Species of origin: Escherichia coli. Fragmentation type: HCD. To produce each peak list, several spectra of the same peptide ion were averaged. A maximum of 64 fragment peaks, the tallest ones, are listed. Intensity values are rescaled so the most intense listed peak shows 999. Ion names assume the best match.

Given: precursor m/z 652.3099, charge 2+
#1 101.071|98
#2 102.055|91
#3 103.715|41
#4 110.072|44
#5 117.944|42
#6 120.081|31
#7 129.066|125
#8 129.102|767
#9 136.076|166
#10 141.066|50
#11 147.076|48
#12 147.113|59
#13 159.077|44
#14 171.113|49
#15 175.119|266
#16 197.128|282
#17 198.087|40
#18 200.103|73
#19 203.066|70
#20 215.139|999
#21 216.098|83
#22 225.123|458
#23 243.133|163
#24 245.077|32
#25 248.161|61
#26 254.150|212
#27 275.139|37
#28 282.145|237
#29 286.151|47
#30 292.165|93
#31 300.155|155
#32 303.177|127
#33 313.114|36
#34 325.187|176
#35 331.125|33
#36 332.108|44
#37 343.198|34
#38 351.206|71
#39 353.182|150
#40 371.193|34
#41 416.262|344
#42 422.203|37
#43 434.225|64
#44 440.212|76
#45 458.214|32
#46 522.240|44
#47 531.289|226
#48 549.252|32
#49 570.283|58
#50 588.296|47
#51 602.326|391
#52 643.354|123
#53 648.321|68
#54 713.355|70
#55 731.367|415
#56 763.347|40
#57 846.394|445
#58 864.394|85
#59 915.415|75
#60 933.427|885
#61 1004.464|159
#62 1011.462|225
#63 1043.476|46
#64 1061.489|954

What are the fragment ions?
y1	175.12
y2	303.18
y3	416.26
y4	531.29
y5	602.33
y6	731.37
y7	846.39
y8	933.43
y9	1004.46
y10	1061.49
b2	243.13
b3	300.16
b4	371.19
y2-NH3	286.15
y6-H2O	713.36
y8-H2O	915.42
y10-H2O	1043.48
y10-H2O++	522.24
b2-H2O	225.12
b3-H2O	282.15
b4-H2O	353.18
b5-H2O	440.21
a1	102.06
a2	215.14
a4	343.20
int(GA)	129.07
int(AS-H2O)	141.07
int(AS)	159.08
int(LG)	171.11
int(GAS-H2O)	198.09
int(SD)	203.07
int(GAS)	216.10
int(DE)	245.08
int(GASD)	331.13
int(SDE)	332.11
immonium Q	101.07

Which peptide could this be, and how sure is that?
ELGASDEADLQR (near certain)

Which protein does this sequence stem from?
Type I restriction enzyme EcoKI methylase subunit (hsdM, P08957), residues 506 to 517.

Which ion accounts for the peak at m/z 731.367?
The signal at m/z 731.367 is annotated y6: the last 6 residues (EADLQR), charge 1+.

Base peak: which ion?
Ion a2 is the peak at m/z 215.139: the first 2 residues (EL), charge 1+, minus CO.